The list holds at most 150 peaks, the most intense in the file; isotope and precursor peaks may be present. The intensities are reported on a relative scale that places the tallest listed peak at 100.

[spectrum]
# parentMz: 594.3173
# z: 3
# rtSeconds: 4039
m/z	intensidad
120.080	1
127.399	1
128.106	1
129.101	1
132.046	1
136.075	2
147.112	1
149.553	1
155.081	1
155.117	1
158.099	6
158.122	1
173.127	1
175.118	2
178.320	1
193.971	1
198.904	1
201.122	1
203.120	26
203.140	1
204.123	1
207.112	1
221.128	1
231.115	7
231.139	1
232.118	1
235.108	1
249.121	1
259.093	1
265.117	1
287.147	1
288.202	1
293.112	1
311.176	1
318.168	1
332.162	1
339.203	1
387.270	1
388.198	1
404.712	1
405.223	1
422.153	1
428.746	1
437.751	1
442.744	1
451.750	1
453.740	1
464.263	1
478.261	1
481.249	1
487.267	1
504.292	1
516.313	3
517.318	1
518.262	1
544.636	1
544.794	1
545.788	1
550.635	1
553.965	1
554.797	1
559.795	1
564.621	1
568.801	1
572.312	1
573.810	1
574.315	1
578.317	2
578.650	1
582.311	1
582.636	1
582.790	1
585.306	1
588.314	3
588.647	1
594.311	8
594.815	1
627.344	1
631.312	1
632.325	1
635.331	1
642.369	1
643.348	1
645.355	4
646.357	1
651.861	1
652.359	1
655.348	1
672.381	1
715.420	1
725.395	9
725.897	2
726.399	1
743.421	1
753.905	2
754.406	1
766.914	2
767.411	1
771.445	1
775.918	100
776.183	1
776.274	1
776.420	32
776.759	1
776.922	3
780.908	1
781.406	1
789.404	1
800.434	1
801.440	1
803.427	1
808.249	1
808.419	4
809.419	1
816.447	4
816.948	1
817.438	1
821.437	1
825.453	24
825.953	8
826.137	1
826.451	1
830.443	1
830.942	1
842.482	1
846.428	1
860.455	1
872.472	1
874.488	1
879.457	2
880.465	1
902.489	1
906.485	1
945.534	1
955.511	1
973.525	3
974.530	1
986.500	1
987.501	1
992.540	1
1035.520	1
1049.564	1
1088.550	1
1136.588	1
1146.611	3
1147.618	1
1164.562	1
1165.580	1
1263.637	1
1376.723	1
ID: MVTFRPGLAYEEVIR
ID confidence: 99%
Modifications: none
Chemical formula: C81H129N21O22S
Monoisotopic mass: 1779.9342 Da
Error: -2.3 ppm
Bond coverage: 14 of 14
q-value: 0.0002
Observed mass: 1779.930 Da
Peak labels:
175.118 → y1
288.202 → y2
387.270 → y3
516.313 → y4
645.355 → y5
808.419 → y6
404.712 → y6^2
879.457 → y7
992.540 → y8
1049.564 → y9
1146.611 → y10
573.810 → y10^2
651.861 → y11^2
725.395 → y12^2
775.918 → y13^2
825.453 → y14^2
550.635 → y14^3
231.115 → b2
332.162 → b3
635.331 → b5
318.168 → b5^2
789.404 → b7
902.489 → b8
451.750 → b8^2
973.525 → b9
487.267 → b9^2
1136.588 → b10
568.801 → b10^2
627.344 → y5-H2O
643.348 → y11-NH3^2
766.914 → y13-H2O^2
816.447 → y14-H2O^2
442.744 → b8-H2O^2
955.511 → b9-H2O
478.261 → b9-H2O^2
559.795 → b10-H2O^2
203.120 → a2
945.534 → a9
588.314 → precursor-H2O^3
155.081 → int(PG)
173.127 → int(VT-CO)
201.122 → int(VT)
207.112 → int(AY-CO)
221.128 → int(TF-CO)
235.108 → int(AY)
249.121 → int(TF)
259.093 → int(EE)
265.117 → int(YE-CO)
293.112 → int(YE)
339.203 → int(PGLA)
405.223 → int(TFR)
422.153 → int(YEE)
504.292 → int(VTFR)
631.312 → int(PGLAYE)
120.080 → imm(F)
136.075 → imm(Y)
204.123 → a2 13C
232.118 → b2 13C
517.318 → y4 13C
574.315 → y10^2 13C
588.647 → precursor-H2O^3 13C
646.357 → y5 13C
652.359 → y11^2 13C
725.897 → y12^2 13C
726.399 → y12^2 13C2
767.411 → y13-H2O^2 13C
776.420 → y13^2 13C
776.922 → y13^2 13C2
809.419 → y6 13C
816.948 → y14-H2O^2 13C
825.953 → y14^2 13C
826.451 → y14^2 13C2
880.465 → y7 13C
974.530 → b9 13C
1147.618 → y10 13C

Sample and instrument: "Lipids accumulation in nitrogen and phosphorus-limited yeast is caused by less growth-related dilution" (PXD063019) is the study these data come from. The study's record names Yarrowia lipolytica and Rhodotorula toruloides. The sample: strain: IFO0880; material: cells; method: label-free data-dependent acquisition, Orbitrap Fusion Lumos. Digestion of the proteins employed trypsin. Fragmentation technique: HCD.